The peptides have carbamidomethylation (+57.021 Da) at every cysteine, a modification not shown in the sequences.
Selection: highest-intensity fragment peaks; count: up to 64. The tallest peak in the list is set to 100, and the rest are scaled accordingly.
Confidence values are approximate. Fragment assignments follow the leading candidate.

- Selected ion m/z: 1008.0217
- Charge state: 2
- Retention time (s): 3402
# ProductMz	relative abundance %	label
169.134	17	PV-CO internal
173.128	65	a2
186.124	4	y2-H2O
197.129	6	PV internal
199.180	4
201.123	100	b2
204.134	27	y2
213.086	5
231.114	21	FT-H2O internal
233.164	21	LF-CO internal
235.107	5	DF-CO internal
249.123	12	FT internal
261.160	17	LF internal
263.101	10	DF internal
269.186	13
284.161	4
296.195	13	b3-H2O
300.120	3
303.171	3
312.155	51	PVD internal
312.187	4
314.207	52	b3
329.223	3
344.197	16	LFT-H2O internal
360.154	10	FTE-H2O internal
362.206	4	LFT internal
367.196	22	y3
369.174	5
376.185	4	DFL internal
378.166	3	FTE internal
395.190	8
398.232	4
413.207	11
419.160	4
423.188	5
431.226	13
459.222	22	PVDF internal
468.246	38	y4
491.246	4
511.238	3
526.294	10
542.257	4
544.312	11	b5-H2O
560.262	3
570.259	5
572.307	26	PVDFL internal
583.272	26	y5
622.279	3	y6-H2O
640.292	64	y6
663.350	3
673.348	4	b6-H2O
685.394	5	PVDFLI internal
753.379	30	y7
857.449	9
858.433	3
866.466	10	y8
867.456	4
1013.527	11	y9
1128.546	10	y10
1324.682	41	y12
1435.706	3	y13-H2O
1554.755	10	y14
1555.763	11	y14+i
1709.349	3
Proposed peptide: SLLFTEPVDFLIGN[Deamidated]TYGK
Est. probability: 0.99
Mods: deamidation on N14
Elemental formula: C95H143N19O29
Monoisotopic mass: 2014.0299 Da
Intensity explained: 85%
Cleavages seen: 13 of 17
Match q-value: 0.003
Stretches of unproven order: S1-L2, T5-E6, P7-V8, G17-K18

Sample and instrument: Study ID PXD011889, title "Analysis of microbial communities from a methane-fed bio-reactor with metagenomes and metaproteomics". Sample details: organism: bioreactor microbial community (Methylocystis, Pseudoxanthomonas, Meiothermus); treatment: methane with selenate as electron acceptor. Enzyme: trypsin. The mass spectrometer used was Q Exactive Plus, with HCD as the fragmentation method.